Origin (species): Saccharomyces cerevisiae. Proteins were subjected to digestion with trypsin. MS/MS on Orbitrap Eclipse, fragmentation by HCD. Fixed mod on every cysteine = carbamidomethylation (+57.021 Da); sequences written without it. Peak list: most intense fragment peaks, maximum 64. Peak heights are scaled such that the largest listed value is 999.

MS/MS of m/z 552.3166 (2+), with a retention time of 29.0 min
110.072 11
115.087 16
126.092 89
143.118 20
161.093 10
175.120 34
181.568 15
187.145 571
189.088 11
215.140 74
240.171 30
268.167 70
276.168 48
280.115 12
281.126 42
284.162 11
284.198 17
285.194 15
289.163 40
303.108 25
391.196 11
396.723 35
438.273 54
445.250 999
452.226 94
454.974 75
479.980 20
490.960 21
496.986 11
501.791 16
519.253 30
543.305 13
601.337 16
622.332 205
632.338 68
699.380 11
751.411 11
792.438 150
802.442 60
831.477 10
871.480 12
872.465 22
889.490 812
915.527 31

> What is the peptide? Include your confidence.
{"TLPK(+42.01)K(+42.01)YGGR": 0.90}

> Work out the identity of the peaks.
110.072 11 none
115.087 16 none
126.092 89 immonium K(ac)-NH3
143.118 20 immonium K(ac)
161.093 10 none
175.120 34 y1
181.568 15 none
187.145 571 a2
189.088 11 none
215.140 74 b2
240.171 30 int(PK(+42.01)-CO)
268.167 70 int(PK(+42.01))
276.168 48 none
280.115 12 none
281.126 42 none
284.162 11 none
284.198 17 a3
285.194 15 none
289.163 40 y3
303.108 25 none
391.196 11 int(K(+42.01)YG)
396.723 35 y6²⁺
438.273 54 int(PK(+42.01)K(+42.01))
445.250 999 y7²⁺
452.226 94 y4
454.974 75 none
479.980 20 none
490.960 21 none
496.986 11 none
501.791 16 y8²⁺
519.253 30 none
543.305 13 prec-H2O²⁺
601.337 16 int(PK(+42.01)K(+42.01)Y)
622.332 205 y5
632.338 68 none
699.380 11 none
751.411 11 none
792.438 150 y6
802.442 60 none
831.477 10 none
871.480 12 none
872.465 22 y7-NH3
889.490 812 y7
915.527 31 none